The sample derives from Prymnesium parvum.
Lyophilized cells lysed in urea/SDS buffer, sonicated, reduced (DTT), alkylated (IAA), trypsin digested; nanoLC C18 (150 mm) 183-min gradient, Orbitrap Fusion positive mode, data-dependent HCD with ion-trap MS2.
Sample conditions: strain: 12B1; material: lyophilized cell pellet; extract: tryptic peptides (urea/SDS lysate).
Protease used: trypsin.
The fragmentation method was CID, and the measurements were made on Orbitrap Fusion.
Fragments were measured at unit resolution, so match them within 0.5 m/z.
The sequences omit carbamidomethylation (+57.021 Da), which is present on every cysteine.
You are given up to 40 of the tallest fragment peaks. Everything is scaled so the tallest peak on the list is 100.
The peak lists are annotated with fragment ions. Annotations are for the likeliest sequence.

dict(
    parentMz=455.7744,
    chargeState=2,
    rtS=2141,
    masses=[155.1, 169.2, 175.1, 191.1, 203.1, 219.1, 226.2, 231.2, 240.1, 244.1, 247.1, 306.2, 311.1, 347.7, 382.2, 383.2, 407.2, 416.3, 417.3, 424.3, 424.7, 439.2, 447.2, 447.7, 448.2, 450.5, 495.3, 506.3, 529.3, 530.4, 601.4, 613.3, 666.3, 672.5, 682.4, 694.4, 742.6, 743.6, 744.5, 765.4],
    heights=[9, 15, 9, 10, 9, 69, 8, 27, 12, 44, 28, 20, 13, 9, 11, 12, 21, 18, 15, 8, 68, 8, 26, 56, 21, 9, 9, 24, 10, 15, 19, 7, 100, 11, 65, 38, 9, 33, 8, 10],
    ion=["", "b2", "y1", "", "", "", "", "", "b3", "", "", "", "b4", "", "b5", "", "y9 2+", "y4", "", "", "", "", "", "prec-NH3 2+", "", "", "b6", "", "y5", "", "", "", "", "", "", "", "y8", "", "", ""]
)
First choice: PAAAAIAVAR (90%)
Calculated monoisotopic mass: 909.5396 Da | Protein's organism: Prymnesium parvum